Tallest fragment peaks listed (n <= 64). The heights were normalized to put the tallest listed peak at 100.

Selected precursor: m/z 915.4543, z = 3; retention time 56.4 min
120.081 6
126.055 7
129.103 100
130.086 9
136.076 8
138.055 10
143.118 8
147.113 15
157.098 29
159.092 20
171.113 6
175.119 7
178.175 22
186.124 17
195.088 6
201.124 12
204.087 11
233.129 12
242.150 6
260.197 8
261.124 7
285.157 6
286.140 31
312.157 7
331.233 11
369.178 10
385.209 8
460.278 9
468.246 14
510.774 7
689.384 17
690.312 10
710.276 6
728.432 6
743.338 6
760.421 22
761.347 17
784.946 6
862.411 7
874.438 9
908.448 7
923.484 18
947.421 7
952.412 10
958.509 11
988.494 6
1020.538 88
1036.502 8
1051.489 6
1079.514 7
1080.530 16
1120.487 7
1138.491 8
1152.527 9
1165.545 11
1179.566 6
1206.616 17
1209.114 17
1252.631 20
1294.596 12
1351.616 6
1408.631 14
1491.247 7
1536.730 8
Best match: GVEVTVGHEQEEGGKWPHAGTAEVIK
Probability: 90%
Other candidates: nothing close
PTMs: none
Chemical formula: C120H186N34O40
Error: -5.6 ppm
Matched intensity: 37%
Residues whose order the peaks leave open: G1-V2, T5-V6, G7-E9, W16-V24
Explained peaks:
129.103	a2
130.086	y1-17
147.113	y1
157.098	b2
159.092	immonium W
260.197	y2
286.140	b3
385.209	b4
468.246	b5-18
908.448	b9
1036.502	b10
1080.530	y20^2
1165.545	b11
1294.596	b12
1351.616	b13
1408.631	b14
1536.730	b15

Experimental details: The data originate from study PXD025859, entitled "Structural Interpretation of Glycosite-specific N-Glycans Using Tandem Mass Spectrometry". Conditions of this sample: organism: Mus musculus; material: brain; treatment: hexosaminidase. Proteolysis was carried out with trypsin. Fragmentation: HCD; instrument: Orbitrap Fusion Lumos.